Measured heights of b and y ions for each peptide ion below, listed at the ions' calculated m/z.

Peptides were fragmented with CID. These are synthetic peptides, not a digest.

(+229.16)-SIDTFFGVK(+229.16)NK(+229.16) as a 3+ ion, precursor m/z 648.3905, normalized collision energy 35
317.202 8 b1
376.276 14 y1
424.292 11 y3^2
430.286 6 b2
473.826 11 y4^2
490.319 12 y2
502.337 15 y5^2
545.313 55 b3
575.871 18 y6^2
699.929 100 y8^2
727.426 17 b9^2
757.443 17 y9^2
784.448 20 b10^2
793.429 22 b5
813.985 18 y10^2
847.577 14 y3
940.498 8 b6
997.519 8 b7
1003.666 5 y5
1096.588 3 b8
1150.735 3 y6

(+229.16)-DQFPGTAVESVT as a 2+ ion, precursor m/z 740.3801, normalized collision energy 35
345.197 54 b1
473.256 15 b2
534.277 8 y5
605.314 8 y6
620.324 92 b3
706.362 54 y7
717.377 31 b4
860.436 100 y9
875.446 23 b6
946.483 31 b7
1007.504 15 y10
1045.552 31 b8
1135.563 23 y11
1174.594 15 b9

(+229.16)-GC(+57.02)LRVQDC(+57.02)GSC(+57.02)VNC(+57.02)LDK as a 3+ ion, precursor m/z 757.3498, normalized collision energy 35
262.140 5 y2
287.192 1 b1
358.707 5 b4^2
375.224 5 y3
408.242 2 b5^2
447.222 4 b2
454.702 2 y7^2
472.271 4 b6^2
526.729 1 y9^2
529.784 100 b7^2
535.254 7 y4
560.306 7 b3
606.744 2 y10^2
609.800 6 b8^2
638.310 11 b9^2
649.297 12 y5
664.257 3 y11^2
681.826 12 b10^2
716.407 16 b4
728.287 5 y12^2
748.366 23 y6
761.842 24 b11^2
811.376 38 b12^2
815.476 3 b5
855.871 2 y14^2
868.397 55 b13^2
908.396 3 y7
912.414 2 y15^2
943.534 2 b6
948.413 32 b14^2
992.429 9 y16^2
995.428 2 y8
1004.955 20 b15^2
1052.450 3 y9
1058.561 29 b7
1062.468 71 b16^2
1212.481 12 y10
1327.508 1 y11

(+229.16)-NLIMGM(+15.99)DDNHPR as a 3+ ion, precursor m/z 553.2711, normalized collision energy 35
175.119 8 y1
205.119 3 y3^2
262.140 8 y4^2
272.172 89 y2
319.654 8 y5^2
344.213 6 b1
377.167 4 y6^2
409.231 8 y3
450.685 11 y7^2
457.297 35 b2
479.196 15 y8^2
523.274 14 y4
544.716 18 y9^2
570.381 54 b3
601.258 3 y10^2
638.300 11 y5
657.800 3 y11^2
693.821 100 b10^2
701.422 28 b4
742.347 7 b11^2
753.327 25 y6
758.443 17 b5
900.363 3 y7
905.479 1 b6
957.384 11 y8
1020.506 3 b7
1088.425 6 y9
1135.532 3 b8
1249.575 4 b9

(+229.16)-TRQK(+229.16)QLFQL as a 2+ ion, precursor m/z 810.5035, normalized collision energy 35
487.319 5 b2
550.851 14 b5^2
607.393 16 b6^2
615.378 2 b3
645.398 1 y8^2
680.927 49 b7^2
744.956 100 b8^2
972.635 2 b4
1005.629 3 y6
1100.694 2 b5
1133.688 3 y7
1213.778 3 b6
1360.847 4 b7

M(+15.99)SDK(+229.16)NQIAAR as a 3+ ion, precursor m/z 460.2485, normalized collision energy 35
175.119 15 y1
215.642 1 y4^2
235.075 7 b2
246.156 14 y2
279.672 2 y5^2
317.193 51 y3
336.693 1 y6^2
350.102 6 b3
354.183 17 b4^2
411.205 36 b5^2
430.277 100 y4
475.234 32 b6^2
515.322 18 y7^2
531.776 38 b7^2
558.336 23 y5
567.295 10 b8^2
572.835 34 y8^2
602.813 16 b9^2
616.351 20 y9^2
672.379 15 y6
707.360 1 b4

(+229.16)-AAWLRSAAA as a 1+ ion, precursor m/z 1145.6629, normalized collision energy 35
372.244 7 b2
475.262 2 y5
558.324 14 b3
588.346 2 y6
671.408 18 b4
774.426 3 y7
827.509 22 b5
845.463 8 y8
914.541 10 b6
985.578 30 b7
1056.615 100 b8